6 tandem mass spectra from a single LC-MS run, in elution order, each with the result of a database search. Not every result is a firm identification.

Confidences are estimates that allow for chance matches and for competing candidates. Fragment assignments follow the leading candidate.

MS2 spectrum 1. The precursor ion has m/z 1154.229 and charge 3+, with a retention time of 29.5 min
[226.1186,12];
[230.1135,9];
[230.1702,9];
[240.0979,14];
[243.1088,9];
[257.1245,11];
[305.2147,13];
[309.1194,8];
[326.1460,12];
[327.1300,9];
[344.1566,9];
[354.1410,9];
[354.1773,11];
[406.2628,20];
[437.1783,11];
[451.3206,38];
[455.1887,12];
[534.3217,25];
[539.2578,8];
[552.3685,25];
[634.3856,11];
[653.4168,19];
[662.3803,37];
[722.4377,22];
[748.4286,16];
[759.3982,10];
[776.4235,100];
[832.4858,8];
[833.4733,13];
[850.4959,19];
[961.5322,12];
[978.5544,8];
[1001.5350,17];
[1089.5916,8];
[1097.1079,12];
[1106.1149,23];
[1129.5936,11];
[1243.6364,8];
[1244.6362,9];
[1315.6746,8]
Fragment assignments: {"226.12": "internal PQ", "230.11": "internal TQ", "243.11": "internal QN", "257.12": "internal QQ", "305.21": "whole tag", "326.15": "internal QNT-H2O", "344.16": "internal QNT", "354.18": "internal PQQ", "406.26": "b1", "451.32": "y1", "534.32": "b2", "539.26": "internal PQQNA", "552.37": "y2", "634.39": "a3", "653.42": "y3", "662.38": "b3", "722.44": "y4-H3PO4", "748.43": "a4", "759.40": "b4-NH3", "776.42": "b4", "850.50": "y5-H3PO4", "978.55": "y6-H3PO4", "1001.54": "b6", "1129.59": "b7", "1243.64": "b8", "1244.64": "b8 M+1"}
Best candidate: (+304.21)-TQQNPQQNAQQNTQQNTQQQS(+79.97)TTK(+304.21) (confident)
Residues the ladder does not order: P5-Q6, A9-S21

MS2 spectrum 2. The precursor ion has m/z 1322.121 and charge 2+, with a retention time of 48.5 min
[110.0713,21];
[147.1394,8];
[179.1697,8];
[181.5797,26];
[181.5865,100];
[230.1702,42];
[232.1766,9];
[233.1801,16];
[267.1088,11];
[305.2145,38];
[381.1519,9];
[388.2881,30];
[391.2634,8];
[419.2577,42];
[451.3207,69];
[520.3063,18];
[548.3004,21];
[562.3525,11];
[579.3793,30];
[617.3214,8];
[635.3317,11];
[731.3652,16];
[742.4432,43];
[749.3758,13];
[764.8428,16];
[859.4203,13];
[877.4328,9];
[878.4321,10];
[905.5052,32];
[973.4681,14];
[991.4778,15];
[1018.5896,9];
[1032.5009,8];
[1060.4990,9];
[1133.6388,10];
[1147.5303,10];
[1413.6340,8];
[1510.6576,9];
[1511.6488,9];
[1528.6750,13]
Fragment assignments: {"110.07": "imm. H", "267.11": "internal HE", "305.21": "whole tag", "381.15": "internal HEN", "391.26": "a1", "419.26": "b1", "451.32": "y1", "520.31": "a2", "548.30": "b2", "562.35": "y2-NH3", "579.38": "y2", "617.32": "b3-H2O", "635.33": "b3", "731.37": "b4-H2O", "742.44": "y3", "749.38": "b4", "859.42": "b5-H2O", "877.43": "b5", "905.51": "y4", "973.47": "b6-H2O", "991.48": "b6", "1018.59": "y5", "1060.50": "b7-H3PO4", "1147.53": "b8-H3PO4", "1413.63": "b10-H3PO4"}
Best candidate: (+304.21)-NESNQNS(+79.97)SHENIYYQK(+304.21) (likely) or (+304.21)-NESNQNSS(+79.97)HENIYYQK(+304.21) (unlikely)
Positional isomers that this scan does not fully resolve.

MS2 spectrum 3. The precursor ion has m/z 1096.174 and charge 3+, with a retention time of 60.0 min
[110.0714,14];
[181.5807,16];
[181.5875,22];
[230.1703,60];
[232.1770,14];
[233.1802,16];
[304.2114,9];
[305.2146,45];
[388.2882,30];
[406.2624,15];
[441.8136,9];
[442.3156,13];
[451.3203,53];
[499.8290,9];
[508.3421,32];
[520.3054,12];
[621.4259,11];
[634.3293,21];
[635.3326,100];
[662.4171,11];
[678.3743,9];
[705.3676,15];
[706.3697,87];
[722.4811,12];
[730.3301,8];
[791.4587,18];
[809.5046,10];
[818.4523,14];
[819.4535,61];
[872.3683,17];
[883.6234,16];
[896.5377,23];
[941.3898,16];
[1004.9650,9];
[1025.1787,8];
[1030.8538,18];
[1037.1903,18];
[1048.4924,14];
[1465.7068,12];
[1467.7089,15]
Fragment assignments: {"110.07": "imm. H", "305.21": "whole tag", "451.32": "y1", "508.34": "y2", "621.43": "y3", "809.50": "y5", "872.37": "b7", "896.54": "y6", "941.39": "b8-H3PO4"}
Best candidate: (+42.01)-MQGNRENS(+79.97)K(+304.21)GS(+79.97)HNEESVSSTLGK(+304.21) (possible) or (+42.01)-MQGNRENS(+79.97)K(+304.21)GSHNEES(+79.97)VSSTLGK(+304.21) (unlikely) or (+42.01)-MQGNRENSK(+304.21)GS(+79.97)HNEES(+79.97)VSSTLGK(+304.21) (unlikely)
Positional isomers that this scan does not fully resolve.

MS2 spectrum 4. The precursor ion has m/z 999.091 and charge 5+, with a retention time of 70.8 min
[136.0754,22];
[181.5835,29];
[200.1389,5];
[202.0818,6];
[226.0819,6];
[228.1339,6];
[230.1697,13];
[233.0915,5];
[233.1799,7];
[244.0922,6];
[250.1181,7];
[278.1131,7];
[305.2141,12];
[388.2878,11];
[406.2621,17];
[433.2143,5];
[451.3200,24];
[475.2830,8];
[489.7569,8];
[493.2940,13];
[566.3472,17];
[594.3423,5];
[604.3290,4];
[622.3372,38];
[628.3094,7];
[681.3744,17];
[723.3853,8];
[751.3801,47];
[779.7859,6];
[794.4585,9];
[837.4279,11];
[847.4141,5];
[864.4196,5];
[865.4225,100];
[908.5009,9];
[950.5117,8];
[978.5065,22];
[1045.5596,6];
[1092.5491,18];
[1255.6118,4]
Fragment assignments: {"136.08": "imm. Y", "200.14": "internal NI-CO", "202.08": "internal NS", "226.08": "internal EN-H2O", "228.13": "internal NI", "244.09": "internal EN", "250.12": "internal NY-CO", "278.11": "internal NY", "305.21": "whole tag", "406.26": "b1", "451.32": "y1", "475.28": "b2-H2O", "493.29": "b2", "566.35": "y2", "594.34": "a3", "604.33": "b3-H2O", "622.34": "b3", "681.37": "y3", "723.39": "a4", "751.38": "b4", "794.46": "y4", "837.43": "a5", "847.41": "b5-H2O", "865.42": "b5", "908.50": "y5", "950.51": "a6", "978.51": "b6", "1045.56": "y6", "1092.55": "b7", "1255.61": "b8"}
Best candidate: (+304.21)-TSEENINYNS(+79.97)NNSNENSVQDK(+304.21)K(+304.21)SVEEHNIDDK(+304.21) (unlikely) or (+304.21)-TSEENINYNSNNSNENSVQDK(+304.21)K(+304.21)S(+79.97)VEEHNIDDK(+304.21) (unlikely) or (+304.21)-TSEENINYNSNNS(+79.97)NENSVQDK(+304.21)K(+304.21)SVEEHNIDDK(+304.21) (unlikely) or (+304.21)-TSEENINYNSNNSNENS(+79.97)VQDK(+304.21)K(+304.21)SVEEHNIDDK(+304.21) (unlikely)
Positional isomers that this scan does not fully resolve.

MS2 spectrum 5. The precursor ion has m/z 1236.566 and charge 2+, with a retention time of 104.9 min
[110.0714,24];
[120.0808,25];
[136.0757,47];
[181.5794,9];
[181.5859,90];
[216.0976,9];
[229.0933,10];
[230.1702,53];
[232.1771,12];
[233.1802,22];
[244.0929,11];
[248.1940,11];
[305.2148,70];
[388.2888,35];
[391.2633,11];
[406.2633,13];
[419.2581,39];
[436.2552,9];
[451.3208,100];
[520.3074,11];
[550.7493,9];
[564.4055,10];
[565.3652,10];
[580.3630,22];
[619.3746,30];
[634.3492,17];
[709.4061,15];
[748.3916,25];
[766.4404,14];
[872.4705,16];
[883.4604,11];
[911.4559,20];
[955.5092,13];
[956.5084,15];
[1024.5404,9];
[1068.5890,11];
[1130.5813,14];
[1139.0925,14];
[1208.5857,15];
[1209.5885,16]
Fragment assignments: {"136.08": "imm. Y", "216.10": "internal TN", "229.09": "internal NN", "305.21": "whole tag", "391.26": "a1", "419.26": "b1", "451.32": "y1", "520.31": "b2", "580.36": "y2", "634.35": "b3", "709.41": "y3", "748.39": "b4", "872.47": "y4", "883.46": "a5", "911.46": "b5", "955.51": "y5-H3PO4", "956.51": "y5-H3PO4 M+1", "1024.54": "b6", "1068.59": "y6-H3PO4", "1208.59": "b8-H3PO4", "1209.59": "b8-H3PO4 M+1"}
Best candidate: (+304.21)-NTNNYLS(+79.97)DIT(+79.97)YEEK(+304.21) (confident)
Residues the ladder does not order: S7-T10

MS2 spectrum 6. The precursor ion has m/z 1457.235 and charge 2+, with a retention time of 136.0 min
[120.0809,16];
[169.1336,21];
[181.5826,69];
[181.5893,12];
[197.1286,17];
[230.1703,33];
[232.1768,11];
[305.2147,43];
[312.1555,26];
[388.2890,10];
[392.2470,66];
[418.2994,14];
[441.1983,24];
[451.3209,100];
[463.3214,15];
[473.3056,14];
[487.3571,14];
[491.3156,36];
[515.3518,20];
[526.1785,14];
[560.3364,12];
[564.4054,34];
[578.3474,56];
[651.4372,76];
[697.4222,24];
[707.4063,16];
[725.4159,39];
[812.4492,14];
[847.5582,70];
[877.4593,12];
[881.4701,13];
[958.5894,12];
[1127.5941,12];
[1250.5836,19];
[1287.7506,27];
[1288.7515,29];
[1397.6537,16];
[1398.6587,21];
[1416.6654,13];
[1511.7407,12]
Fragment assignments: {"120.08": "imm. F", "169.13": "internal PV-CO", "197.13": "internal PV", "305.21": "whole tag", "312.16": "internal PVD", "392.25": "b1", "441.20": "internal PVDE", "451.32": "y1", "463.32": "a2", "473.31": "b2-H2O", "491.32": "b2", "560.34": "b3-H2O", "564.41": "y2", "578.35": "b3", "651.44": "y3", "697.42": "a4", "707.41": "b4-H2O", "725.42": "b4", "812.45": "b5", "847.56": "y5", "881.47": "b6-H3PO4", "958.59": "y6-H2O", "1287.75": "y9", "1288.75": "y9 M+1"}
Best candidate: (+304.21)-SVSFSS(+79.97)EEEFIPVDEPVSLK(+304.21) (confident)
Residues the ladder does not order: S6-I11, P12-E15, P16-V17

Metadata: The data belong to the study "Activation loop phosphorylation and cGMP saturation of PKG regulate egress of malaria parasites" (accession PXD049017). Organism: Plasmodium falciparum 3D7. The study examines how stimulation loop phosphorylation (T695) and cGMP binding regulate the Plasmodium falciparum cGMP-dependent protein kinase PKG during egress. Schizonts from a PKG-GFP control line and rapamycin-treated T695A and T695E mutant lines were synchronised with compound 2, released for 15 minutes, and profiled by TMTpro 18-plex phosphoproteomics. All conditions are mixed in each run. Sample conditions: strain: 3D7; material: schizonts; treatment: compound 2 for 2 h then washout for 15 min; extract: phosphopeptides (SMOAC TiO2 and Fe-NTA), high pH reversed-phase fraction; tmt mix: PKG-GFP control, pkg T695A and pkg T695E lines (rapamycin treated), 3 biological x 2 technical replicates; fraction: 4. Protease for the digest: trypsin. MS/MS on Orbitrap Eclipse, fragmentation by HCD.